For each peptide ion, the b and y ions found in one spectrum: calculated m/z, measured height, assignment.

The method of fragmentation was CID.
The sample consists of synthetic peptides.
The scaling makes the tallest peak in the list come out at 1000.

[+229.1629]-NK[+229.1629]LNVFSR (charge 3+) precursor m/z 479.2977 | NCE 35
175.119;180 "y1+"
262.151;30 "y2+"
344.213;90 "b1+"
351.239;220 "b2++"
407.781;180 "b3++"
409.219;70 "y3+"
464.803;760 "b4++"
508.288;90 "y4+"
514.337;700 "b5++"
546.840;220 "y7++"
587.871;1000 "b6++"
622.331;330 "y5+"
631.387;740 "b7++"
735.415;100 "y6+"

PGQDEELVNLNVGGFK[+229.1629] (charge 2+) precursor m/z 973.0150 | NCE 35
283.140;30 "b3+"
376.276;130 "y1+"
398.167;180 "b4+"
523.344;70 "y2+"
527.210;90 "b5+"
580.366;130 "y3+"
637.387;690 "y4+"
656.252;110 "b6+"
736.456;280 "y5+"
769.336;180 "b7+"
850.498;710 "y6+"
868.405;300 "b8+"
963.582;130 "y7+"
982.448;70 "b9+"
1077.625;1000 "y8+"
1095.532;150 "b10+"
1176.694;380 "y9+"
1209.575;50 "b11+"
1289.778;190 "y10+"
1308.643;130 "b12+"
1365.664;10 "b13+"
1418.820;70 "y11+"
1547.863;60 "y12+"
1569.754;20 "b15+"
1662.890;10 "y13+"
1790.949;20 "y14+"

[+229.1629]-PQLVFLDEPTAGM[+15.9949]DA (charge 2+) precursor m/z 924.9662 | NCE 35
352.117;20 "y3+"
409.139;110 "y4+"
455.282;40 "b2+"
480.176;80 "y5+"
568.366;80 "b3+"
581.224;20 "y6+"
667.434;510 "b4+"
678.276;830 "y7+"
807.319;170 "y8+"
814.502;450 "b5+"
927.586;40 "b6+"
1035.430;190 "y10+"
1042.613;290 "b7+"
1171.656;1000 "b8+"
1182.498;310 "y11+"
1281.567;30 "y12+"
1369.756;160 "b10+"
1394.651;10 "y13+"
1440.794;330 "b11+"
1497.815;40 "b12+"

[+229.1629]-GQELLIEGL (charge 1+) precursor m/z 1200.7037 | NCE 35
415.250;40 "b2+"
544.293;240 "b3+"
657.377;410 "b4+"
770.461;830 "b5+"
883.545;820 "b6+"
1012.588;1000 "b7+"
1069.609;280 "b8+"